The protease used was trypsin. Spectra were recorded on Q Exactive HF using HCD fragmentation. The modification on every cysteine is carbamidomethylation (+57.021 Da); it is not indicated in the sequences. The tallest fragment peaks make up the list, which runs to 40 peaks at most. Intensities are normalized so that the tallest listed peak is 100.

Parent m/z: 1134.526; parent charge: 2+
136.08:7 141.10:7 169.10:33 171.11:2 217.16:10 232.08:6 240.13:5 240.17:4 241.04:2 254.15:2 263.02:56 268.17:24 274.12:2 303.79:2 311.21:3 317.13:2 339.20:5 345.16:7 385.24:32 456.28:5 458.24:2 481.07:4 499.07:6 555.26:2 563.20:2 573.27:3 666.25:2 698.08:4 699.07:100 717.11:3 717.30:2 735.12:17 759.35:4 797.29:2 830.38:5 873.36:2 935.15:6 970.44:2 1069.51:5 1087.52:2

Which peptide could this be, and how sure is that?
  ACILDWAGTVMDCGVYAPAVV | 99%

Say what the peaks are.
- 136.08: Imm-Y
- 217.16: y2
- 232.08: b2
- 240.13: internal APA
- 268.17: internal PAV
- 317.13: internal CGV
- 339.20: internal APAV
- 345.16: b3
- 385.24: y4
- 456.28: y5
- 458.24: b4
- 555.26: b5-H2O
- 573.27: b5
- 759.35: b6
- 830.38: b7
- 970.44: b9-H2O
- 1069.51: b10-H2O
- 1087.52: b10

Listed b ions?
b2, b3, b4, b5, b6, b7 and b10.

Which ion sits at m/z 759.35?
Ion: b6. m/z: 759.35. Corresponds to the first 6 residues (ACILDW), charge 1+.

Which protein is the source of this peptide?
Uncharacterized protein LOC116289900 (LOC116289900, A0A6P8HAR1, Actinia tenebrosa), residues 72 to 92.

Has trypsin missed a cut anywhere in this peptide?
None were missed.